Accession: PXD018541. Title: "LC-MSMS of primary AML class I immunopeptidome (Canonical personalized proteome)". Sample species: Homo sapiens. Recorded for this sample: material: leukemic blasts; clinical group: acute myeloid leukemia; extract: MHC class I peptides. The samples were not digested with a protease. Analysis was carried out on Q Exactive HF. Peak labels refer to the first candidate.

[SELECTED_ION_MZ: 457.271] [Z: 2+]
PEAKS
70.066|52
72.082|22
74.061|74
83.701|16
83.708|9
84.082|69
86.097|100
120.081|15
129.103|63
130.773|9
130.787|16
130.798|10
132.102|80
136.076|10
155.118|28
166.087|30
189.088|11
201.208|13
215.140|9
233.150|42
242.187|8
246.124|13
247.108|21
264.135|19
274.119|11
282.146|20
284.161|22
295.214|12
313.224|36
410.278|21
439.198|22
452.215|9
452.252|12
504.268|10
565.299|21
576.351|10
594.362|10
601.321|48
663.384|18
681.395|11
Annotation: imm(P) = 70.066 | imm(T) = 74.061 | imm(K-NH3) = 84.082 | imm(L/I) = 86.097 | y1 = 132.102 | internal-ST = 189.088 | y2-H2O = 215.140 | y2 = 233.150 | b2 = 242.187 | internal-PPS-H2O = 264.135 | internal-PPS = 282.146 | b3-H2O = 295.214 | b3 = 313.224 | b4 = 410.278 | y5 = 504.268 | b6-H2O = 576.351 | b6 = 594.362 | y6 = 601.321 | b7-H2O = 663.384 | b7 = 681.395
Interpretation: KLAPPSSTL (prob. 0.99)
Chemical formula: C41H72N10O13; Calculated monoisotopic mass: 912.5280 Da; Matched intensity: 64%; Bond coverage: 6 of 8; Organism: Homo sapiens; Observed mass: 912.527 Da